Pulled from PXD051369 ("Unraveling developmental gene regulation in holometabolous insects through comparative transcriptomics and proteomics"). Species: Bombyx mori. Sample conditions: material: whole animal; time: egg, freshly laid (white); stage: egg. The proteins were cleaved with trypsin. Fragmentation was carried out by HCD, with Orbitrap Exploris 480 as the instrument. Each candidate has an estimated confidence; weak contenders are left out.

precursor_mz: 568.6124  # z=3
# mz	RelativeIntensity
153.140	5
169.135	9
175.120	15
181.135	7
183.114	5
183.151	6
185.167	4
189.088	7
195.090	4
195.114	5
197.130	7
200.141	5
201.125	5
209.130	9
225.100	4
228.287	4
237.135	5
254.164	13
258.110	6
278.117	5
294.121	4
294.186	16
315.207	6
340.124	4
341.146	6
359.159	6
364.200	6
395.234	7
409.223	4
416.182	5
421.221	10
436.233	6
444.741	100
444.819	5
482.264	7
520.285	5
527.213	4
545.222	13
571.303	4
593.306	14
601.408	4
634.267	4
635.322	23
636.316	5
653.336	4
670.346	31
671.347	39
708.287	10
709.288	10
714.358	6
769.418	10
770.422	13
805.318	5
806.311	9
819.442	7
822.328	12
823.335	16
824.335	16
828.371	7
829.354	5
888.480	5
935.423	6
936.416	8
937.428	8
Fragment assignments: 294.19 y2, 395.23 y3, 482.26 y4, 670.35 y6, 769.42 y7, 416.18 b4, 545.22 b5, 708.29 b6, 822.33 b7, 935.42 b8, 571.30 y10-H2O++, 636.32 y11-NH3++, 527.21 b5-H2O, 805.32 b7-NH3
Interpretation: KDGDEYNLVTSSTFK
Assignment confidence: 99%
Theoretical neutral mass: 1702.8050 Da; Share of listed intensity explained: 22%; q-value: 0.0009; Measured neutral mass: 1702.815 Da; Residues the ladder does not order: K1-D4, T10-S11, F14-K15